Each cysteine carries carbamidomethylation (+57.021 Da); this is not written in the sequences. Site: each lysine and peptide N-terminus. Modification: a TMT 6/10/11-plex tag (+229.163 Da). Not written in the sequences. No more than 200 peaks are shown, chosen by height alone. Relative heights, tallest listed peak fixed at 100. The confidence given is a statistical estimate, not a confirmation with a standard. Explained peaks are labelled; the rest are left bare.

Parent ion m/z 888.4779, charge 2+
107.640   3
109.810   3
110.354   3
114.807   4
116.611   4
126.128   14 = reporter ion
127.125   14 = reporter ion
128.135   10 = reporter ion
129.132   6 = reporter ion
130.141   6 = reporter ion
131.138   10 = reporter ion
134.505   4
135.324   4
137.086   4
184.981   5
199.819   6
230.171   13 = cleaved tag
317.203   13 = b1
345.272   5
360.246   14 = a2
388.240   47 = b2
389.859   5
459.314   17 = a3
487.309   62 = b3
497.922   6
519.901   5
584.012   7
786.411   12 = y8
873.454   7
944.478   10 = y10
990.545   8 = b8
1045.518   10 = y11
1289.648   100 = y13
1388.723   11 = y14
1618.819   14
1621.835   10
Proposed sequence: SAVPFTASPATSSAPR - 90%
Molecular formula: C75[13C]4H127N20[15N]O25
Calculated mass: 1774.9417 Da
Precursor mass error: -0.2 ppm
Matched intensity: 79%
Organism: Felis catus
Precursor neutral mass: 1774.941 Da
Stretches of unproven order: P4-F5, A7-S8, P9-R16

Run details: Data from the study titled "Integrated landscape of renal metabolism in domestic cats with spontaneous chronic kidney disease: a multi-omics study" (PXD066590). Taxon: Felis catus. Sample details: material: kidney medulla. Digestion: trypsin. Instrument for these spectra: Orbitrap Fusion Lumos.